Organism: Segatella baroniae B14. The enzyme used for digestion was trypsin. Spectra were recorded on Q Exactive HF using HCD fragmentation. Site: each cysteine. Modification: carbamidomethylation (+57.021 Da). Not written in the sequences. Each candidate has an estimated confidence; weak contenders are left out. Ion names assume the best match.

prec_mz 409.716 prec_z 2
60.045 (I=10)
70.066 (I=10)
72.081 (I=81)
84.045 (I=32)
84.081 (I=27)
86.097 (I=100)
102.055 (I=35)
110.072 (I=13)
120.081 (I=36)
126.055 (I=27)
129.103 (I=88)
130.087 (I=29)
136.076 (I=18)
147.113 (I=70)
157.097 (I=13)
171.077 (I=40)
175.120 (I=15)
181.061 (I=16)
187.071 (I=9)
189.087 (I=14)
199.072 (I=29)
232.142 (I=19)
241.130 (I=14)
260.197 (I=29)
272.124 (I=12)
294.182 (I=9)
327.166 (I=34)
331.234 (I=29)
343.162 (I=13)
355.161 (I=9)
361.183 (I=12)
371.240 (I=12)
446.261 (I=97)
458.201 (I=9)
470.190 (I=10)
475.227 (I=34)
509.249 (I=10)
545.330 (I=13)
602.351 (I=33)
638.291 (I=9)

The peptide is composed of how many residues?
It has 8 residues.

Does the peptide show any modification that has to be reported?
No modification to report.

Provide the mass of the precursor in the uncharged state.
In daltons, 817.417, from (m/z − 1.00728) × 2.

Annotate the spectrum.
- 147.113: y1
- 260.197: y2
- 331.234: y3
- 446.261: y4
- 545.330: y5
- 602.351: y6
- 129.103: y1-H2O
- 130.087: y1-NH3
- 199.072: b2-H2O
- 355.161: b4-H2O
- 470.190: b5-H2O
- 102.055: a1
- 189.087: a2
- 157.097: internal GV
- 187.071: internal DA
- 272.124: internal GVD
- 343.162: internal GVDA
- 60.045: imm(S)
- 72.081: imm(V)
- 84.045: imm(E-H2O)
- 84.081: imm(K-NH3)
- 86.097: imm(L/I)

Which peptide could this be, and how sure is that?
ESGVDALK
Estimated confidence: very high, 99%

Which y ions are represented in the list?
y1, y2, y3, y4, y5 and y6.